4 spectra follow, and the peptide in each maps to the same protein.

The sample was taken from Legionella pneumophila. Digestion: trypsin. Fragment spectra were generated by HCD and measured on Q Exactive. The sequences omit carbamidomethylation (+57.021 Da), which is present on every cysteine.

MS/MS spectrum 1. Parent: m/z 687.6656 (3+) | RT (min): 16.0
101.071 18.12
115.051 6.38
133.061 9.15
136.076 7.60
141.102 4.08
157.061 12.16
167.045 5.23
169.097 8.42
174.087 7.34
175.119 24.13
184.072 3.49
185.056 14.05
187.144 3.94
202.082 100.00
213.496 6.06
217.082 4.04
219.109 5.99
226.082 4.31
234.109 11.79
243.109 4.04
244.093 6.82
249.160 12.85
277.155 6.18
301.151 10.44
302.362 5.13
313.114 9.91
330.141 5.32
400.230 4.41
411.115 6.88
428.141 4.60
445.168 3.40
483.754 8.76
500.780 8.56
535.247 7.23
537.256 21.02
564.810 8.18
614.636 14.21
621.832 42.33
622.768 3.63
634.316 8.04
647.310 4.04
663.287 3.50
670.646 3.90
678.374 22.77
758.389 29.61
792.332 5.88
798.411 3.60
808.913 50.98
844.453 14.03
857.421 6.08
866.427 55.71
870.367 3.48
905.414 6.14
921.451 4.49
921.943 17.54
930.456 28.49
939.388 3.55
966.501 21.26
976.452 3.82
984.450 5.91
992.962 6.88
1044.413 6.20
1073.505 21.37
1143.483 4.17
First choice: SNQDTCINQRPIVSTGDR
Confidence: 99%
Identified fragments:
| m/z | ion |
|---|---|
| 101.071 | imm(Q) |
| 174.087 | y3++ |
| 175.119 | y1 |
| 184.072 | b2-H2O |
| 185.056 | b2-NH3 |
| 202.082 | b2 |
| 217.082 | internal DT |
| 243.109 | internal NQ |
| 244.093 | internal QD |
| 313.114 | b3-NH3 |
| 330.141 | b3 |
| 428.141 | b4-NH3 |
| 445.168 | b4 |
| 500.780 | y9++ |
| 535.247 | y5 |
| 564.810 | y10++ |
| 621.832 | y11++ |
| 634.316 | y6 |
| 678.374 | y12++ |
| 758.389 | y13++ |
| 808.913 | y14++ |
| 844.453 | y8 |
| 857.421 | y15-H2O++ |
| 866.427 | y15++ |
| 921.451 | y16-H2O++ |
| 921.943 | y16-NH3++ |
| 930.456 | y16++ |
| 1044.413 | b9-NH3 |

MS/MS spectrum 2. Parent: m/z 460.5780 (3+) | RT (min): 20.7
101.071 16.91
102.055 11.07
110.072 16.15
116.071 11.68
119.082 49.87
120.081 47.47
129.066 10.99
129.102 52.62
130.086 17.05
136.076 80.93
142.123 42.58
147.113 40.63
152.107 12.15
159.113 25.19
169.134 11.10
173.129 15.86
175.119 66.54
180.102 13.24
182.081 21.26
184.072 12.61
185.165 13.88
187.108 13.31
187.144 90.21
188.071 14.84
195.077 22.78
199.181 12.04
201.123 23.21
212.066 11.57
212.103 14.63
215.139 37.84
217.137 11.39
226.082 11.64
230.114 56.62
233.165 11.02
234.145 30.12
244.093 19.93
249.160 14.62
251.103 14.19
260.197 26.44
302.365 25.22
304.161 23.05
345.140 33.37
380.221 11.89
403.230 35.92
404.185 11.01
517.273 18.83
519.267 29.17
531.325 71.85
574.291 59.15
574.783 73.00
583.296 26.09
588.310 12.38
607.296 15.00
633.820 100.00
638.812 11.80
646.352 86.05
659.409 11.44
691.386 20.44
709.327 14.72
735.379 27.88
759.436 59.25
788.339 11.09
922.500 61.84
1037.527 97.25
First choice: ITQDYLDKVER
Confidence: 99%
Identified fragments:
| m/z | ion |
|---|---|
| 101.071 | imm(Q) |
| 102.055 | imm(E) |
| 136.076 | imm(Y) |
| 175.119 | y1 |
| 187.144 | a2 |
| 212.103 | internal TQ-H2O |
| 215.139 | b2 |
| 230.114 | internal TQ |
| 244.093 | internal QD |
| 304.161 | y2 |
| 345.140 | internal TQD |
| 380.221 | y6++ |
| 403.230 | y3 |
| 519.267 | y8++ |
| 531.325 | y4 |
| 574.291 | y9-H2O++ |
| 574.783 | y9-NH3++ |
| 583.296 | y9++ |
| 633.820 | y10++ |
| 646.352 | y5 |
| 759.436 | y6 |
| 922.500 | y7 |
| 1037.527 | y8 |

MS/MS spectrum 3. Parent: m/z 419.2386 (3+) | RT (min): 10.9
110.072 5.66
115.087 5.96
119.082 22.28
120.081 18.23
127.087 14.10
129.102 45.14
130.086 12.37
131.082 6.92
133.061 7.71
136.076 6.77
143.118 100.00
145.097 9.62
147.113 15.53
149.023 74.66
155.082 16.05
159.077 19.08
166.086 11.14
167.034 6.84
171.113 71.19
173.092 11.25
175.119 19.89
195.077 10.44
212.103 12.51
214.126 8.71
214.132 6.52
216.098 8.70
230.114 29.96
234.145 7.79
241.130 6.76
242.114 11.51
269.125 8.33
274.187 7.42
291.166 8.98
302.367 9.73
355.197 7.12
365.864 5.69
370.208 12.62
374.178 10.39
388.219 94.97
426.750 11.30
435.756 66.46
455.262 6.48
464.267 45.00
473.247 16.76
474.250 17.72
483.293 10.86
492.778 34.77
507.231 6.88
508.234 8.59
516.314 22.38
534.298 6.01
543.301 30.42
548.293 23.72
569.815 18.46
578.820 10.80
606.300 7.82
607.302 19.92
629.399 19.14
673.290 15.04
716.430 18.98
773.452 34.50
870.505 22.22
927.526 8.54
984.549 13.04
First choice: VATGGPGSLKPGSK
Confidence: 99%
Identified fragments:
| m/z | ion |
|---|---|
| 127.087 | internal GP-CO |
| 129.102 | y1-H2O |
| 130.086 | y1-NH3 |
| 131.082 | internal TG-CO |
| 143.118 | a2 |
| 145.097 | internal AT-CO |
| 147.113 | y1 |
| 155.082 | internal GP |
| 159.077 | internal TG |
| 171.113 | b2 |
| 173.092 | internal AT |
| 212.103 | internal GGP |
| 216.098 | internal TGG |
| 230.114 | internal ATG |
| 234.145 | y2 |
| 242.114 | internal PGS |
| 269.125 | internal GGPG |
| 291.166 | y3 |
| 355.197 | internal PGSL |
| 370.208 | y4-H2O |
| 388.219 | y4 |
| 426.750 | y9-H2O++ |
| 435.756 | y9++ |
| 455.262 | y10-H2O++ |
| 464.267 | y10++ |
| 483.293 | internal PGSLK |
| 492.778 | y11++ |
| 516.314 | y5 |
| 534.298 | y12-H2O++ |
| 543.301 | y12++ |
| 569.815 | y13-H2O++ |
| 578.820 | y13++ |
| 629.399 | y6 |
| 716.430 | y7 |
| 773.452 | y8 |
| 870.505 | y9 |
| 927.526 | y10 |
| 984.549 | y11 |

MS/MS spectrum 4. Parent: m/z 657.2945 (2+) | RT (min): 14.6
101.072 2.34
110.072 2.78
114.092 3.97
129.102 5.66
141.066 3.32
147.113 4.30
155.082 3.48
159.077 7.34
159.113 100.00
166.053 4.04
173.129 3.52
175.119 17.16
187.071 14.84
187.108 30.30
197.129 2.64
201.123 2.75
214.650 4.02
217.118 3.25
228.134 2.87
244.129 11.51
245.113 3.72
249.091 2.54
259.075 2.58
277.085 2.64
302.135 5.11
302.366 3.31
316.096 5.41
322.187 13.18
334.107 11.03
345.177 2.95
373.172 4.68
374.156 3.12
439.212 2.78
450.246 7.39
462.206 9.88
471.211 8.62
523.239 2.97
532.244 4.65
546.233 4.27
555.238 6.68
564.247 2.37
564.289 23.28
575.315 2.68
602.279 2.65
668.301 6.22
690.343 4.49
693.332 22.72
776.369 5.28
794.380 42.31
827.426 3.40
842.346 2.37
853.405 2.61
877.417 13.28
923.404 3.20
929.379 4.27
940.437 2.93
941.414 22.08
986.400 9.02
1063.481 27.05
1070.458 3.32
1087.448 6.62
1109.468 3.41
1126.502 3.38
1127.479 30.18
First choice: SVGEM[+15.9949]TENQFR
Confidence: 99%
Identified fragments:
| m/z | ion |
|---|---|
| 101.072 | imm(Q) |
| 159.077 | internal GE-CO |
| 159.113 | a2 |
| 175.119 | y1 |
| 187.071 | internal GE |
| 187.108 | b2 |
| 244.129 | b3 |
| 249.091 | internal M[+15.9949]T |
| 259.075 | internal EM[+15.9949]-H2O |
| 277.085 | internal EM[+15.9949] |
| 316.096 | internal GEM[+15.9949]-H2O |
| 322.187 | y2 |
| 334.107 | internal GEM[+15.9949] |
| 345.177 | a4 |
| 373.172 | b4 |
| 439.212 | y7-CH4SO++ |
| 450.246 | y3 |
| 462.206 | y7-H2O++ |
| 471.211 | y7++ |
| 532.244 | y9-CH4SO++ |
| 555.238 | y9-H2O++ |
| 564.247 | y9++ |
| 564.289 | y4 |
| 693.332 | y5 |
| 776.369 | y6-H2O |
| 794.380 | y6 |
| 877.417 | y7-CH4SO |
| 923.404 | y7-H2O |
| 941.414 | y7 |
| 1063.481 | y9-CH4SO |
| 1070.458 | y8 |
| 1109.468 | y9-H2O |
| 1127.479 | y9 |

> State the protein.
DNA-directed RNA polymerase subunit beta (rpoB, O86094).

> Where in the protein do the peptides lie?
SVGEMTENQFR (470-480), SNQDTCINQRPIVSTGDR (774-791), VATGGPGSLKPGSK (998-1011), ITQDYLDKVER (1012-1022).

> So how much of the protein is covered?
Of the 1368 residues in the protein, the peptides cover 54, or 4%.